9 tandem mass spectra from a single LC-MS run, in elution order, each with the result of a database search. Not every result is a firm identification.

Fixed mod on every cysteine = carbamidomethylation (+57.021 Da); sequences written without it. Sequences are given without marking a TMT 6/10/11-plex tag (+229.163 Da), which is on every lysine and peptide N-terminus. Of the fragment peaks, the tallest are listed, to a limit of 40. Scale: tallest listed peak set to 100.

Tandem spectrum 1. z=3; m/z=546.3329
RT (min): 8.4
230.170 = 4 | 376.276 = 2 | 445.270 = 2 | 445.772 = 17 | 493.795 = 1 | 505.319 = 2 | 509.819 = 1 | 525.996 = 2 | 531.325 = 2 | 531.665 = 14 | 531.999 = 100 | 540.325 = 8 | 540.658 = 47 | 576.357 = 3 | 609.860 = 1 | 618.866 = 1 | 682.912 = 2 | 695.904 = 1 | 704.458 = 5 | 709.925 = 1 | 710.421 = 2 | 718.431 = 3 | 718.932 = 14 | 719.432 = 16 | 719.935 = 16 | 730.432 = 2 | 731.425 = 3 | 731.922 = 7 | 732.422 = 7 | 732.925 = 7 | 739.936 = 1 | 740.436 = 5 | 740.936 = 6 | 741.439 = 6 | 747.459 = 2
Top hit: unassigned

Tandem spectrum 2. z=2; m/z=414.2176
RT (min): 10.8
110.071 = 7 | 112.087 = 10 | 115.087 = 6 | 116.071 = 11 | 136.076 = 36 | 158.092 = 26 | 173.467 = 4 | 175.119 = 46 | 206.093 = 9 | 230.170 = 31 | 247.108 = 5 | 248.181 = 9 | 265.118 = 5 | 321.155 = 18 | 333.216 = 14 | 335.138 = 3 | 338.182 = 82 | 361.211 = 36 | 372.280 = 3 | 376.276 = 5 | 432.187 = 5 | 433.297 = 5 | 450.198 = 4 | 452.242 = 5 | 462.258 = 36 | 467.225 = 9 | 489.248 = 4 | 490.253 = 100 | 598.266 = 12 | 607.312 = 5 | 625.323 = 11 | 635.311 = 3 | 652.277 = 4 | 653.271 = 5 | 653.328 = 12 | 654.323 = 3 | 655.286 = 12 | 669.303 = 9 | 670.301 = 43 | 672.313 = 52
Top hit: unknown

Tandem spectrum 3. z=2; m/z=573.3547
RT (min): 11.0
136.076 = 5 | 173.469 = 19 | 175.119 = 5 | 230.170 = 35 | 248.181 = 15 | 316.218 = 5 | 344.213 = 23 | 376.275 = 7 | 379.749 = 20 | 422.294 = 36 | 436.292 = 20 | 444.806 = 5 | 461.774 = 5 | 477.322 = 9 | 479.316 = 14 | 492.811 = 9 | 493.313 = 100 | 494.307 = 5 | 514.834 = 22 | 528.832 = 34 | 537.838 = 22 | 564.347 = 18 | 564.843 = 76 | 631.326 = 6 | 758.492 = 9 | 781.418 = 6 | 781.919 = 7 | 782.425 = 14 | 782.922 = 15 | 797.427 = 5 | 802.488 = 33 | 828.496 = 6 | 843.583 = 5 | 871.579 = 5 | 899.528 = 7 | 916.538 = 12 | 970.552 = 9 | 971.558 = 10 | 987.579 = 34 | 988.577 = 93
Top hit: unassigned

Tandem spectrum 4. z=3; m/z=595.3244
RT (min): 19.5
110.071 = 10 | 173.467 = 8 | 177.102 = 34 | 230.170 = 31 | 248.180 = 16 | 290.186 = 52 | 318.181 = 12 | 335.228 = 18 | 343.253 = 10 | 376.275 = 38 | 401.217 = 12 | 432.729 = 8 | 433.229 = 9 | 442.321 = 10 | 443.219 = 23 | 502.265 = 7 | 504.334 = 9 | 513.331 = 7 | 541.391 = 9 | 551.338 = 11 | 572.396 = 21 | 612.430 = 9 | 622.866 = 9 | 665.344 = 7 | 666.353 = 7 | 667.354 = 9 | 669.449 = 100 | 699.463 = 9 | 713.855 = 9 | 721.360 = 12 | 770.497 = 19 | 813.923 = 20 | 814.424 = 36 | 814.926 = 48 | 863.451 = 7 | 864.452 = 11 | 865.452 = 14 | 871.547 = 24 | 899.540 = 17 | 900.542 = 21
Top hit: unidentified

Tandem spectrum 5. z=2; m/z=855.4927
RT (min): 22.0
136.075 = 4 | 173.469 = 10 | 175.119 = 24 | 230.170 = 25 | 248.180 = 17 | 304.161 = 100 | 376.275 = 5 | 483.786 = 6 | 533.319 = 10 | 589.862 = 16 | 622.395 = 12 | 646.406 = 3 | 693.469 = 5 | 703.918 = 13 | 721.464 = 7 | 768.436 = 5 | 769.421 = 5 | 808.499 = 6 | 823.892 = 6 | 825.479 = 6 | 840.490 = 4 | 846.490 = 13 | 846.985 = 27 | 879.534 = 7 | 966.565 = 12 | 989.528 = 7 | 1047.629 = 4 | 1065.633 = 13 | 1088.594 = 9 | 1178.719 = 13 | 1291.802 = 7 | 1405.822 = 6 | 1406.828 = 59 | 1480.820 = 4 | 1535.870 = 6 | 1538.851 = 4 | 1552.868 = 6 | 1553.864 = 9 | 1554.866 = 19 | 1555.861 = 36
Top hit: unknown

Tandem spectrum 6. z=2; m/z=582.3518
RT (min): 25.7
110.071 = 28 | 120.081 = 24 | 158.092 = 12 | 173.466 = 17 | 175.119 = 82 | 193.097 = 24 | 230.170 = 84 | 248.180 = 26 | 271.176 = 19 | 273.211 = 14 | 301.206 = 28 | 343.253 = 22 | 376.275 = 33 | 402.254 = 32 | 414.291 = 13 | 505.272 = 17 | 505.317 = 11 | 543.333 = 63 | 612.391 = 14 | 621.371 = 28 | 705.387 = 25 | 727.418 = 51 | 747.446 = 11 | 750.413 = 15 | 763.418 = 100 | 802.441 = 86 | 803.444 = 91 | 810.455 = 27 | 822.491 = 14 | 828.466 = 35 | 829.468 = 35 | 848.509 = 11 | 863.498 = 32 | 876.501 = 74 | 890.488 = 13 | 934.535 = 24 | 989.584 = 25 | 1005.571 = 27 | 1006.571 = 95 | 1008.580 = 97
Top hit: AIGIEYLR - uncertain
Peak assignments:
158.092  y1-17
175.119  y1
230.170  cleaved tag
271.176  y2-17
273.211  a1
301.206  b1
414.291  b2
750.413  y6
848.509  a6
863.498  y7
876.501  b6
989.584  b7
Further peaks fit a co-eluting peptide: ATPLDTIPSIASTAR, charge 3, m/z 581.67; its peaks: b2 402.254, y5 505.272, b4 612.391, y7 705.387, b5 727.418, y8 802.441, b6 828.466

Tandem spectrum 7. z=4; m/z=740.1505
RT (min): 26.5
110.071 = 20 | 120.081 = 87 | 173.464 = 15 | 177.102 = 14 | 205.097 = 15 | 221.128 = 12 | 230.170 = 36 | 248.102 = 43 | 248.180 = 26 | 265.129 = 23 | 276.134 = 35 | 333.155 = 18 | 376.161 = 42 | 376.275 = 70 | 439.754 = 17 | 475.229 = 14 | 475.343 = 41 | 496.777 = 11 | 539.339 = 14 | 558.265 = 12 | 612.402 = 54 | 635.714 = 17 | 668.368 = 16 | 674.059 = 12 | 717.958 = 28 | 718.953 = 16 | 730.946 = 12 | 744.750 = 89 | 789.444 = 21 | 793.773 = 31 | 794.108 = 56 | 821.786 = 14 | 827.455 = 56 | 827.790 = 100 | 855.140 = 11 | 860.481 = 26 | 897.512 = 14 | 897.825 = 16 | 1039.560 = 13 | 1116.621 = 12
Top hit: unidentified

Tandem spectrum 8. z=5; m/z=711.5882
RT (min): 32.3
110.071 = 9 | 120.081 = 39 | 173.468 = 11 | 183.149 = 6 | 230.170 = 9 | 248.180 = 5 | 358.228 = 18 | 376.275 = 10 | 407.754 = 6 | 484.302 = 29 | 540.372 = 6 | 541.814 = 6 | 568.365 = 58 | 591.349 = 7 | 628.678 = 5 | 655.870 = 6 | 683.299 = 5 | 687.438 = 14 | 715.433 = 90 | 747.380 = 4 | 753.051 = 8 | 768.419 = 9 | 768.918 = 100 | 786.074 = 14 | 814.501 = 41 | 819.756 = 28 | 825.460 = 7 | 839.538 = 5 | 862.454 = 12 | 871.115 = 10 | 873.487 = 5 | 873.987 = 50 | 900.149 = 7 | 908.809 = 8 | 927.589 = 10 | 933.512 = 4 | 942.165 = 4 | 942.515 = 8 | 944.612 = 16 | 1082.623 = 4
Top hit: no reliable match

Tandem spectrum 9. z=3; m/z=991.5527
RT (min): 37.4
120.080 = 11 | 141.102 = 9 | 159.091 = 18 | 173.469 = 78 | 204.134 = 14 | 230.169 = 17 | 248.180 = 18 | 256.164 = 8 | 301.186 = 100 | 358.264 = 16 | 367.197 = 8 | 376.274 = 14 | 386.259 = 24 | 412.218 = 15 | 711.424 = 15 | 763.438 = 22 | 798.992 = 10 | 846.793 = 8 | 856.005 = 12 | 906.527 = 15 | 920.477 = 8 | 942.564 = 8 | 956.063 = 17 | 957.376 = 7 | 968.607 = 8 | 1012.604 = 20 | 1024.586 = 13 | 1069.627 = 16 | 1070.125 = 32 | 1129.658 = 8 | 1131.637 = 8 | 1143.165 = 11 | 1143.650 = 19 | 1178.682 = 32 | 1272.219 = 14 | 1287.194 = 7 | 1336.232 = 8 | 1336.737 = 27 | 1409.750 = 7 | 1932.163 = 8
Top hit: no confident match

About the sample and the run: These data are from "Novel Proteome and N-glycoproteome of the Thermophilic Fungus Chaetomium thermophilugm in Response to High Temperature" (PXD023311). The biological source of the sample is Thermochaetoides thermophila. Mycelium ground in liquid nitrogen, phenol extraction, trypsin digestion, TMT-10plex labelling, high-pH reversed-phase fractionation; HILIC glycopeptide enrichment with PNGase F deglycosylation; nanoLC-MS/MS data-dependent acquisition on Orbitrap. The sample: strain: CGMCC 3.17990; material: mycelium; medium: CCM medium; time: 3 days growth; temperature: 30, 50 and 55 °C mixed in one TMT set; fraction: 15. The digesting enzyme was trypsin. Fragmentation: HCD; instrument: Q Exactive Plus.